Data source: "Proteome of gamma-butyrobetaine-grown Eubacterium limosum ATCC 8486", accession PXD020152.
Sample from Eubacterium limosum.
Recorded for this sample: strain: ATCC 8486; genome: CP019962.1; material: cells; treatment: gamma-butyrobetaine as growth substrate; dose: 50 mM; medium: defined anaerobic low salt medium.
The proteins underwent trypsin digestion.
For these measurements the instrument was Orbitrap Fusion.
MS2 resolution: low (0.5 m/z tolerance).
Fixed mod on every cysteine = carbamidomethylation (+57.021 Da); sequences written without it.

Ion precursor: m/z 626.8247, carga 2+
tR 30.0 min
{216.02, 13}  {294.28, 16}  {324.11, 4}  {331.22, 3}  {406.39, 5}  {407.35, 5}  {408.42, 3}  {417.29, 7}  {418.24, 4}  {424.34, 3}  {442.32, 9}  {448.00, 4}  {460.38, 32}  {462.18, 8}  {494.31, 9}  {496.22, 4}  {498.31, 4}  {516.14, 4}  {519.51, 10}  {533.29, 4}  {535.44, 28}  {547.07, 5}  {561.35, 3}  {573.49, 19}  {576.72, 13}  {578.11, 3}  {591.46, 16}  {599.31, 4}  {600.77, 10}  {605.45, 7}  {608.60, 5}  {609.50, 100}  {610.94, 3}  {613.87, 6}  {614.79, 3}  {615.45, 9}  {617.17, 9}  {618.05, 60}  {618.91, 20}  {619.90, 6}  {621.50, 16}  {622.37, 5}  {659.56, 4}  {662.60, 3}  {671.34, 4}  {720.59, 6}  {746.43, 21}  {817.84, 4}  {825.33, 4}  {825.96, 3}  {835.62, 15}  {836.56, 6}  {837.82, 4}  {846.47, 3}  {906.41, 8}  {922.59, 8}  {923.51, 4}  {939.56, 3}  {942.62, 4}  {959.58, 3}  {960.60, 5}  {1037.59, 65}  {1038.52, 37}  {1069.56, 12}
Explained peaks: 294.28 [y2]; 407.35 [y3]; 621.50 [y5]; 720.59 [y6]; 835.62 [y7]; 922.59 [y8]; 462.18 [y8^2]; 1037.59 [y9]; 519.51 [y9^2]; 576.72 [y10^2]; 331.22 [b3]; 533.29 [b5]; 846.47 [b8]; 959.58 [b9]; 516.14 [b5-NH3]; 618.05 [p-H2O^2]; 622.37 [y5 iso1]; 836.56 [y7 iso1]; 923.51 [y8 iso1]; 1038.52 [y9 iso1]
Peptide call: TNN(deam)SDVTLIFK (prob. 0.98)
PTMs: deamidation on N3; Calculated mass: 1251.6347 Da; Share of listed intensity explained: 40%; Backbone bonds with an ion: 8 of 10; From protein: Glucose-1-phosphate adenylyltransferase subunit GlgD (glgD, A0AAC9QTD6); Position in protein: 143-153; Order taken from the database: T7-L8, F10-K11